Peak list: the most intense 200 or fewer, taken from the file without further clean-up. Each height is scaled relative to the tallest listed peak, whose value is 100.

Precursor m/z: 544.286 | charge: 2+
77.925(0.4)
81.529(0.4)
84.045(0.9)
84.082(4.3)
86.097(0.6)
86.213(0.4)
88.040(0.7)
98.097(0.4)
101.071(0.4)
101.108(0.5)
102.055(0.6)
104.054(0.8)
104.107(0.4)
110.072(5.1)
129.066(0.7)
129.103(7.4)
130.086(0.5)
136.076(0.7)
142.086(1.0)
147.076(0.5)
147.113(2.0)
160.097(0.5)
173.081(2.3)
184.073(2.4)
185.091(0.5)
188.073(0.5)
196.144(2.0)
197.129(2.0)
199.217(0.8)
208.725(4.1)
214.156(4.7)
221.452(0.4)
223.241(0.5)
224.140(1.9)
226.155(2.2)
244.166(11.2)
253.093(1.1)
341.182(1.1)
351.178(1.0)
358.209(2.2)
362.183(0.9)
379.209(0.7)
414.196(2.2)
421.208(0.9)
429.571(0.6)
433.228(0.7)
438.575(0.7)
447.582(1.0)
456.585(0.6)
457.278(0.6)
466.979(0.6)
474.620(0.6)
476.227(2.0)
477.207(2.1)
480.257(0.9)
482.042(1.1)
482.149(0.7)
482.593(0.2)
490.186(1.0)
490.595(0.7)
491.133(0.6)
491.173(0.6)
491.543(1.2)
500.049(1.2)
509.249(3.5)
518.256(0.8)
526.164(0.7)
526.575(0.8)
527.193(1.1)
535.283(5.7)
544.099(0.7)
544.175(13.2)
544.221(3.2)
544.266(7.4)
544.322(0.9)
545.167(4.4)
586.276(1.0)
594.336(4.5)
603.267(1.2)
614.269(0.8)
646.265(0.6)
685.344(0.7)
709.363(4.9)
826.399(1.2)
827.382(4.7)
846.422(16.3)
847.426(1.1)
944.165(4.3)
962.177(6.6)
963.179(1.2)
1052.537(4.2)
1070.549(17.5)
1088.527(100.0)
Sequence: QIHDHVNPK
Estimated probability: 99%
Modified residues: none | Theoretical neutral mass: 1086.5570 Da | Intensity explained: 31% | From protein: Indoleamine 2,3-dioxygenase 1 (IDO1, P14902) | Location: 216-224 | Organism: Homo sapiens | Neutral mass: 1086.557 Da | Residues the ladder does not order: none
Peak identities: y7 846.422, y2 244.166, y1-H2O 129.103, precursor-H2O++ 535.283, imm. H 110.072, y6 709.363, b7-NH3 827.382, a2 214.156, y5 594.336, imm. K-NH3 84.082, y2-H2O 226.155, b7-NH3++ 414.196, y3 358.209, b4-NH3 477.207, b4-H2O 476.227, y1 147.113, b2-H2O 224.140, b7-H2O 826.399, y7 isotope 847.426, y3-NH3 341.182, int(HVN) 351.178, imm. Q-NH3 84.045, y8++ 480.257, b3-NH3 362.183, b5-NH3 614.269, imm. D 88.040, b3 379.209, imm. L/I 86.097, y4 457.278, imm. K 101.108, y1-NH3 130.086, a1 101.071

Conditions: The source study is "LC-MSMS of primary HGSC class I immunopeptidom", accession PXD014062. The specimen is from Homo sapiens. Survey of the MHC class I immunopeptidome of primary high-grade serous ovarian cancer tumors to find tumor-specific antigens, including those from non-exonic and aberrantly expressed sequences. Each tumor was analysed separately, with some tumors injected twice; there are no treatment or control groups. The sample: material: ovarian tumor tissue; clinical group: high-grade serous ovarian carcinoma; extract: MHC class I immunoprecipitated peptides (W6/32). Prep note: protease digestion skipped. Spectra from Q Exactive HF.